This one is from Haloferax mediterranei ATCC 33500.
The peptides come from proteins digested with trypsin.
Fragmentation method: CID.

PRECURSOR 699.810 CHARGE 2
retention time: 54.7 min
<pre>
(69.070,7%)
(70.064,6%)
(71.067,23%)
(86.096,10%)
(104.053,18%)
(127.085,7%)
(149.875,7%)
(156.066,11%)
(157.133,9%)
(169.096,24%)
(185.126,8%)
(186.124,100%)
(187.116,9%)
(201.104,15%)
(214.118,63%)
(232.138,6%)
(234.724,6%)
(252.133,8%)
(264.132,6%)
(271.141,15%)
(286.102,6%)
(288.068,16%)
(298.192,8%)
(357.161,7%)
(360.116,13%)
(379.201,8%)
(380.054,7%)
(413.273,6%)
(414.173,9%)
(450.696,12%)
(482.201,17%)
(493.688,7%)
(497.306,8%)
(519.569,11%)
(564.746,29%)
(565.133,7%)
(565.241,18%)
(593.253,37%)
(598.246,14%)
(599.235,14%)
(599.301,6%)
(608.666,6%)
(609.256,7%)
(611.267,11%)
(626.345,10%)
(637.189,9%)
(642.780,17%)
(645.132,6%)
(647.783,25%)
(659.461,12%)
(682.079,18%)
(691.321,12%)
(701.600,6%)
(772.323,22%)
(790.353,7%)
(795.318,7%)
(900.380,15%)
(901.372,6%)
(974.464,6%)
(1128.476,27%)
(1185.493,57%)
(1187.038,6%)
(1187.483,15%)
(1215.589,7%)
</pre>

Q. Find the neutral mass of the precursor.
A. A neutral mass of 1397.605 Da follows from (m/z − 1.00728) × 2.

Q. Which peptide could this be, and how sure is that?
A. NVGPMQYDDFGR
Conf.: 0.99

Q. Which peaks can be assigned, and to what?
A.
70.064  Imm-P
104.053  Imm-M
186.124  a2
214.118  b2
232.138  y2
271.141  b3
379.201  y3
450.696  y7++
482.201  b5-NH3
564.746  y9++
593.253  y10++
609.256  y5
642.780  y11++
772.323  y6
790.353  b7
900.380  y7
1128.476  y9
1185.493  y10

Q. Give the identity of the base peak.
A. The peak at m/z 186.124 comes from a2, that is, the first 2 residues (NV), charge 1+, minus CO.

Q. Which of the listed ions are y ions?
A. y2, y3, y5, y6, y7, y9, y10 and y11.

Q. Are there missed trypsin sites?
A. None were missed.

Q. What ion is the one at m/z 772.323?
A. m/z 772.323 is assigned as y6, that is, the last 6 residues (YDDFGR), charge 1+.